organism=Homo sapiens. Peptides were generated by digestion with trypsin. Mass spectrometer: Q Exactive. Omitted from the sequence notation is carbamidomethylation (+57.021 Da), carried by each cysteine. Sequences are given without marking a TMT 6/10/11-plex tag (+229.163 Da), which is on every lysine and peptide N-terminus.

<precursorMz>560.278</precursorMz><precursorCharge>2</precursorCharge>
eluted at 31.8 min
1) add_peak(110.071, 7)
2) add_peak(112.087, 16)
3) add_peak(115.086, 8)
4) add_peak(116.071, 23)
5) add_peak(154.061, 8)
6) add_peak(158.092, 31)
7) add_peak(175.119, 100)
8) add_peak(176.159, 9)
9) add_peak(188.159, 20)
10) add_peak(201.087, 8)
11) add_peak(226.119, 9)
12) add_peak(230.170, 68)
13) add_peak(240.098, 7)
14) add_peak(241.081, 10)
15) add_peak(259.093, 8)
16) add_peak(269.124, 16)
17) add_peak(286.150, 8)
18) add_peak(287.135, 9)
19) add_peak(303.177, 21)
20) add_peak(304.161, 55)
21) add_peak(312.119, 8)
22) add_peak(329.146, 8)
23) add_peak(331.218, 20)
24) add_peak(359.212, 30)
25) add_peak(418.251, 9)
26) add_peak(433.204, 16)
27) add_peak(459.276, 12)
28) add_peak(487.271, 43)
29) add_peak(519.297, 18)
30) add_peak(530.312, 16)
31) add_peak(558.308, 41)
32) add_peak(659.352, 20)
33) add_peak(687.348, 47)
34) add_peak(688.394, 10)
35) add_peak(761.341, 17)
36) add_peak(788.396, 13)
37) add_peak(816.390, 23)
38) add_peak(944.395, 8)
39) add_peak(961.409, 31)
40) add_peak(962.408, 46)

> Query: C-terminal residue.
R = arginine.

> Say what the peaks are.
175.119 [y1 +R], 304.161 [y2 +E], 433.204 [y3 +E], 761.341 [y6 +QAE], 359.212 [b1 +E], 487.271 [b2 +Q], 558.308 [b3 +A], 687.348 [b4 +E], 816.390 [b5 +E], 158.092 [y1-NH3], 286.150 [y2-H2O], 287.135 [y2-NH3], 331.218 [a1], 459.276 [a2], 530.312 [a3], 659.352 [a4], 788.396 [a5], 201.087 [internal-AE], 241.081 [internal-EE-H2O], 259.093 [internal-EE], 329.146 [internal-QAE], 112.087 [R-NH3 immonium], 230.170 [whole tag]

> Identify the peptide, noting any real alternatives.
{"EQAEEER": "99%"}

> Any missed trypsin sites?
Missed cleavages: none.

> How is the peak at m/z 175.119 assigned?
It is y1 at m/z 175.119: the last residue (R), charge 1+.

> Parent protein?
ATPase inhibitor, mitochondrial (ATP5IF1, Q9UII2), residues 51 to 57.